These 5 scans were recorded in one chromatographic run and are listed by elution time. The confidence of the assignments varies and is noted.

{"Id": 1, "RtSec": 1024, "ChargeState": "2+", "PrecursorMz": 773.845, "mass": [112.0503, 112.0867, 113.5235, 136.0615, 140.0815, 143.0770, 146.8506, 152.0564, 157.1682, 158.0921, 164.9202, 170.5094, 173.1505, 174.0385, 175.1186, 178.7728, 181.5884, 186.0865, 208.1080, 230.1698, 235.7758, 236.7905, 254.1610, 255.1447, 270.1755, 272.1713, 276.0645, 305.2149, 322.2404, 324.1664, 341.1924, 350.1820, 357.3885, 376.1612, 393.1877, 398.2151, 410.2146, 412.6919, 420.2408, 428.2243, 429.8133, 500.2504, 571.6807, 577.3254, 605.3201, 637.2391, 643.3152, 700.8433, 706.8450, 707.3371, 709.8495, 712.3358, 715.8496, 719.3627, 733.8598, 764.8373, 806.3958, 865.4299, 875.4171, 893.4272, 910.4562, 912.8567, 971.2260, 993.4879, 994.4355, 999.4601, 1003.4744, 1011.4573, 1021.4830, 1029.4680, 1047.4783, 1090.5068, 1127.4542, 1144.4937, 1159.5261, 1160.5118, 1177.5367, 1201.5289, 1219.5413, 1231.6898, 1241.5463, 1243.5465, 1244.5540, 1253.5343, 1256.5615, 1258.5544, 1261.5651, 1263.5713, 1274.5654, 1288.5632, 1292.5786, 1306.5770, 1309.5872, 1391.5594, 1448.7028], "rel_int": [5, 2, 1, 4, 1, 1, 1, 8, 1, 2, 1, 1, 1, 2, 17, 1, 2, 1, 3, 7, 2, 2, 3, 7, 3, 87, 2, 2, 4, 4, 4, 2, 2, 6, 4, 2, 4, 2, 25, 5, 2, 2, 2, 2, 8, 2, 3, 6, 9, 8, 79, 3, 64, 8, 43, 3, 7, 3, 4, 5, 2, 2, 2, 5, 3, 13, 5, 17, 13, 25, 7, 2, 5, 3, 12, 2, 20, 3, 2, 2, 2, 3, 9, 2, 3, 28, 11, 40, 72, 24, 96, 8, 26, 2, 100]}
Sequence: [+304.2071]-DGQNSSQSS[+79.9663]PR
Match confidence: firm, 98%
Also possible: none
Modified residues: a TMTpro tag on the N-terminus and phosphorylation on S9
Matched intensity: 26%
Cleavages seen: 8 of 10
Order not shown by the fragments: G2-Q3, S8-S9
Peak assignments: 175.1186 = y1 | 272.1713 = y2 | 1127.4542 = y10 | 420.2408 = b1 | 605.3201 = b3 | 719.3627 = b4 | 806.3958 = b5 | 893.4272 = b6 | 1021.4830 = b7 | 158.0921 = y1-NH3 | 254.1610 = y2-H2O | 255.1447 = y2-NH3 | 341.1924 = y3-H3PO4 | 428.2243 = y4-H3PO4 | 637.2391 = y5-NH3 | 643.3152 = y6-H3PO4 | 1029.4680 = y10-H3PO4 | 875.4171 = b6-H2O | 1003.4744 = b7-H2O | 1090.5068 = b8-H2O | 1177.5367 = b9-H3PO4 | 577.3254 = a3 | 865.4299 = a6 | 993.4879 = a7 | 764.8373 = precursor-H2O 2+ | 112.0867 = imm R-NH3 | 305.2149 = cleaved tag

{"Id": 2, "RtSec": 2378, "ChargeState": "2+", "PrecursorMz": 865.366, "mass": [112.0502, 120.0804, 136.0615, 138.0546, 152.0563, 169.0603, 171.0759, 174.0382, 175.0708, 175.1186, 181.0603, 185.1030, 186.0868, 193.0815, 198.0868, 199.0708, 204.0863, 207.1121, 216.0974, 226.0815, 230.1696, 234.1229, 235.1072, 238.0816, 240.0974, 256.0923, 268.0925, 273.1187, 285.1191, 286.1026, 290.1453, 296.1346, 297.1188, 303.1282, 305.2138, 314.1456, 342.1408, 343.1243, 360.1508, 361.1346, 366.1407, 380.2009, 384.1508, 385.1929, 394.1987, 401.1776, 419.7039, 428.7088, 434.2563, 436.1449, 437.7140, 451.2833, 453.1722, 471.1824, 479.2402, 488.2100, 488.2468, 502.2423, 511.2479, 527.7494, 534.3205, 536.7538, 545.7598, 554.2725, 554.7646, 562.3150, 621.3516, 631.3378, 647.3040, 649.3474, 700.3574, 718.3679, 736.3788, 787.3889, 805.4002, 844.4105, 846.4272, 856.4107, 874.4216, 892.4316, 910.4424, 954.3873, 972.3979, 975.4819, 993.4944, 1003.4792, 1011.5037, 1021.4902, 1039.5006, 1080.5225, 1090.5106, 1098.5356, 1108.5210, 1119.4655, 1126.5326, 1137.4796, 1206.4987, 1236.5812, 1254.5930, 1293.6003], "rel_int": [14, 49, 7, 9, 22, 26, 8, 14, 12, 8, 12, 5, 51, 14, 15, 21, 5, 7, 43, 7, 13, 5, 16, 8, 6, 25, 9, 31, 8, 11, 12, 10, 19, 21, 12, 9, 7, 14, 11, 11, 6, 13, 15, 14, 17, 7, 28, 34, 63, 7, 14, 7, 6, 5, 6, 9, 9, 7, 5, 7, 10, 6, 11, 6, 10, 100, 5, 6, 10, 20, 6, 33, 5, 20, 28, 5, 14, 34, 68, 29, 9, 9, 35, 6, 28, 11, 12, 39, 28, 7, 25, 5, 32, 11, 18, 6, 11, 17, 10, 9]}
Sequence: [+304.2071]-EQSSS[+79.9663]SFSQGQSS
Match confidence: fair, 75%
Also possible: [+304.2071]-EQSSSS[+79.9663]FSQGQSS - speculative, 15%; [+304.2071]-EQSS[+79.9663]SSFSQGQSS - speculative, 10%
Positional isomers that this scan does not fully resolve.
Peak assignments under the best match: 193.0815 = y2 | 434.2563 = b1 | 562.3150 = b2 | 649.3474 = b3 | 736.3788 = b4 | 1137.4796 = b7 | 175.0708 = y2-H2O | 303.1282 = y3-H2O | 360.1508 = y4-H2O | 361.1346 = y4-NH3 | 488.2100 = y5-H2O | 631.3378 = b3-H2O | 718.3679 = b4-H2O | 805.4002 = b5-H3PO4 | 892.4316 = b6-H3PO4 | 972.3979 = b6-H2O | 1039.5006 = b7-H3PO4 | 1119.4655 = b7-H2O | 1126.5326 = b8-H3PO4 | 1206.4987 = b8-H2O | 1254.5930 = b9-H3PO4 | 534.3205 = a2 | 621.3516 = a3 | 273.1187 = internal SQG | 314.1456 = internal QGQ | 401.1776 = internal SQGQ | 120.0804 = imm F | 305.2138 = cleaved tag

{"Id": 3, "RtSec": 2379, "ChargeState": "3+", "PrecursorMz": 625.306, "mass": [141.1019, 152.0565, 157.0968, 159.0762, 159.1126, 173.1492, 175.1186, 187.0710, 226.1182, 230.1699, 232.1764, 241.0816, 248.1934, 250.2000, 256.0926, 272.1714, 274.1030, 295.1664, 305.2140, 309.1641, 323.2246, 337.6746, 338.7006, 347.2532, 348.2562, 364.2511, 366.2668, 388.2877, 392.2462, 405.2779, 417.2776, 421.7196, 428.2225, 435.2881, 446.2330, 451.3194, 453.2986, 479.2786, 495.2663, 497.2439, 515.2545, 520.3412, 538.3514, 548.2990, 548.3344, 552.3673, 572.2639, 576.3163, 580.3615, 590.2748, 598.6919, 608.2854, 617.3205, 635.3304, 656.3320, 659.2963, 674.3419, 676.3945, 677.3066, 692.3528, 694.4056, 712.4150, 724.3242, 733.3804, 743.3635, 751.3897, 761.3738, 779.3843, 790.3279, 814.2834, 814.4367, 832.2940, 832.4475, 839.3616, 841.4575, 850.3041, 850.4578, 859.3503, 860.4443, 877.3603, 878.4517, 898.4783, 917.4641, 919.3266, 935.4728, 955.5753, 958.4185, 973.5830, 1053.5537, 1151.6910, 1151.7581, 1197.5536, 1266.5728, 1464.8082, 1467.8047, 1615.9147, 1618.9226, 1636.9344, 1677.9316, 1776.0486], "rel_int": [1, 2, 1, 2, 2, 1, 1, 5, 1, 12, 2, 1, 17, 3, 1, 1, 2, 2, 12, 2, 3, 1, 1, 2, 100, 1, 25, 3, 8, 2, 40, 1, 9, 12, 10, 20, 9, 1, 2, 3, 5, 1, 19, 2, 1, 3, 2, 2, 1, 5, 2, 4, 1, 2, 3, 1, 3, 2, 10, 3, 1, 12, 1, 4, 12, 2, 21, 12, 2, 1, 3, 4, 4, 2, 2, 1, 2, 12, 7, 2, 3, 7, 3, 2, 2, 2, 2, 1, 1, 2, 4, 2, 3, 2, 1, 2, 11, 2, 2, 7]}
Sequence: [+304.2071]-SSS[+79.9663]SGSVGESSSK[+304.2071]
Match confidence: fair, 70%
Also possible: [+304.2071]-SSSS[+79.9663]GSVGESSSK[+304.2071] - speculative, 25%
Positional isomers that this scan does not fully resolve.
Peak assignments under the best match: 451.3194 = y1 | 538.3514 = y2 | 712.4150 = y4 | 841.4575 = y5 | 898.4783 = y6 | 392.2462 = b1 | 479.2786 = b2 | 790.3279 = b5 | 877.3603 = b6 | 520.3412 = y2-H2O | 694.4056 = y4-H2O | 548.2990 = b3-H3PO4 | 635.3304 = b4-H3PO4 | 692.3528 = b5-H3PO4 | 779.3843 = b6-H3PO4 | 859.3503 = b6-H2O | 878.4517 = b7-H3PO4 | 958.4185 = b7-H2O | 935.4728 = b8-H3PO4 | 364.2511 = a1 | 256.0926 = internal GES-H2O | 274.1030 = internal GES | 305.2140 = cleaved tag

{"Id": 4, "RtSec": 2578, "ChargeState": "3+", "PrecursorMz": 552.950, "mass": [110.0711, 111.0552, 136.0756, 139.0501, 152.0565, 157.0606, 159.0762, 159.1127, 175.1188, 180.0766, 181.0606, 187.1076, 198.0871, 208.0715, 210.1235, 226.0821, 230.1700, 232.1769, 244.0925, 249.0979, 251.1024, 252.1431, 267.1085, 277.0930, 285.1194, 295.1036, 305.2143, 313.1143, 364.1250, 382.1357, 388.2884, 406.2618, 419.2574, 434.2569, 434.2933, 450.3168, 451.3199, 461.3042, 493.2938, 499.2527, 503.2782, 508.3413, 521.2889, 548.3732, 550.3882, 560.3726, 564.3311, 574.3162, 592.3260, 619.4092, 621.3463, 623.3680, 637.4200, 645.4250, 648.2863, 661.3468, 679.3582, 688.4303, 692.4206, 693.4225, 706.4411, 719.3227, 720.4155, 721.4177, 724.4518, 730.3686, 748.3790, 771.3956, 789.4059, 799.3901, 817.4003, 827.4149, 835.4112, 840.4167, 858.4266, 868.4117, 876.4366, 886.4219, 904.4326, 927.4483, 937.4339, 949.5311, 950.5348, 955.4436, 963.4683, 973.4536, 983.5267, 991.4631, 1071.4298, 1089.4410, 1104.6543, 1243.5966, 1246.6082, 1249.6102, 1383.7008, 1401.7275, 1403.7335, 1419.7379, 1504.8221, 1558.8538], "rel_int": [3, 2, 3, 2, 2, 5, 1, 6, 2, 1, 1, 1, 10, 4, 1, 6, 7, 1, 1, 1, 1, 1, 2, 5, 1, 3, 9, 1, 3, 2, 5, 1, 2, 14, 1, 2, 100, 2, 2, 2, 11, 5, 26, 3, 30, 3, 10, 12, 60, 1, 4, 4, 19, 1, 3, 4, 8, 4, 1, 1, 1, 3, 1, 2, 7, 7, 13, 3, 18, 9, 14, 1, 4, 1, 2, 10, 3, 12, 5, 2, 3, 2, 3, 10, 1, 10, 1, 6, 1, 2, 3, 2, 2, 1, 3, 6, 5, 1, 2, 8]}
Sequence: [+304.2071]-ESASS[+79.9663]SSSVK[+304.2071]
Match confidence: tentative, 60%
Also possible: [+304.2071]-ESASSS[+79.9663]SSVK[+304.2071] - speculative, 35%
Positional isomers that this scan does not fully resolve.
Peak assignments under the best match: 451.3199 = y1 | 550.3882 = y2 | 637.4200 = y3 | 724.4518 = y4 | 434.2569 = b1 | 521.2889 = b2 | 592.3260 = b3 | 679.3582 = b4 | 434.2933 = y1-NH3 | 619.4092 = y3-H2O | 706.4411 = y4-H2O | 503.2782 = b2-H2O | 574.3162 = b3-H2O | 661.3468 = b4-H2O | 748.3790 = b5-H3PO4 | 835.4112 = b6-H3PO4 | 1089.4410 = b8-H2O | 406.2618 = a1 | 493.2938 = a2 | 564.3311 = a3 | 159.0762 = internal SA | 159.1127 = internal SV-CO | 187.1076 = internal SV | 305.2143 = cleaved tag

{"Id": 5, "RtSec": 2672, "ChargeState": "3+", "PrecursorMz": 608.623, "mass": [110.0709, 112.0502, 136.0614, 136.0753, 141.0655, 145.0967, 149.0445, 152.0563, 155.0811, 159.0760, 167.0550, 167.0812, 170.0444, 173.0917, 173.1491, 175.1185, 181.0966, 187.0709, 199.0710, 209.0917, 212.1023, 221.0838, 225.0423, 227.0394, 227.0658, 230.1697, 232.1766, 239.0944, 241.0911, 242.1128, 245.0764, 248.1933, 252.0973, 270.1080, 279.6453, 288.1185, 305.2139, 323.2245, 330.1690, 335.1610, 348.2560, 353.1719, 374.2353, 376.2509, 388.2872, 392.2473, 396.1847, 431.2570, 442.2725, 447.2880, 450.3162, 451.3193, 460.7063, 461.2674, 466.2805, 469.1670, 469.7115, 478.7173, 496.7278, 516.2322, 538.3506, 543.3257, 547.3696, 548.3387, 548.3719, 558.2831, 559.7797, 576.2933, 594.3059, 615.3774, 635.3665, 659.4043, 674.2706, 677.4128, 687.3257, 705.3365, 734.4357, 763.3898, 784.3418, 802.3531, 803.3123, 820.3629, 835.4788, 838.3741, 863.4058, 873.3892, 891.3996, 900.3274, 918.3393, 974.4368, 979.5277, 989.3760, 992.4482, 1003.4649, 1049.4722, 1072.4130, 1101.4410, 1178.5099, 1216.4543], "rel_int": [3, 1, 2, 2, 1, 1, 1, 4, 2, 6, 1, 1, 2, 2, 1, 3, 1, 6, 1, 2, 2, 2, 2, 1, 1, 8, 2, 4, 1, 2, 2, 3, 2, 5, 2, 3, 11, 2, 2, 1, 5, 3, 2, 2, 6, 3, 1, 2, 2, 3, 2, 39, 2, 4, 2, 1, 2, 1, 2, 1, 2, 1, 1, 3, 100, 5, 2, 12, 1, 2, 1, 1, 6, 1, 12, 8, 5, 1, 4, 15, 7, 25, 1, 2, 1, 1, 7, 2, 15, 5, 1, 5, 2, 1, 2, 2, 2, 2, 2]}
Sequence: [+304.2071]-SS[+79.9663]DEDATGEPK[+304.2071]
Match confidence: good, 85%
Also possible: [+304.2071]-S[+79.9663]SDEDATGEPK[+304.2071] - speculative, 10%
Positional isomers that this scan does not fully resolve.
Modified residues: a TMTpro tag on the N-terminus, phosphorylation on S2 and a TMTpro tag on K11
Matched intensity: 63%
Cleavages seen: 9 of 10
Order not shown by the fragments: S2-D3
Peak assignments under the best match: 451.3193 = y1 | 548.3719 = y2 | 677.4128 = y3 | 734.4357 = y4 | 835.4788 = y5 | 392.2473 = b1 | 674.2706 = b3 | 803.3123 = b4 | 918.3393 = b5 | 989.3760 = b6 | 659.4043 = y3-H2O | 461.2674 = b2-H3PO4 | 576.2933 = b3-H3PO4 | 705.3365 = b4-H3PO4 | 820.3629 = b5-H3PO4 | 900.3274 = b5-H2O | 891.3996 = b6-H3PO4 | 992.4482 = b7-H3PO4 | 1072.4130 = b7-H2O | 1049.4722 = b8-H3PO4 | 1178.5099 = b9-H3PO4 | 141.0655 = internal TG-H2O | 145.0967 = internal AT-CO | 155.0811 = internal AT-H2O | 159.0760 = internal TG | 173.0917 = internal AT | 187.0709 = internal DA | 227.0658 = internal DE-H2O | 245.0764 = internal DE | 270.1080 = internal DAT-H2O | 288.1185 = internal DAT | 305.2139 = cleaved tag

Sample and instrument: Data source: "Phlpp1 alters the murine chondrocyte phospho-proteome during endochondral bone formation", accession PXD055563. Origin (species): Mus musculus. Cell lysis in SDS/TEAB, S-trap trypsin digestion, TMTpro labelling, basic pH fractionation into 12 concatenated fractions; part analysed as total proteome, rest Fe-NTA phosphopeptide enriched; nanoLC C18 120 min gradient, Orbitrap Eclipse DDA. Conditions of this sample: material: chondrocytes; extract: phosphopeptide enriched (Fe-NTA); fraction: 03. Protein cleavage by trypsin.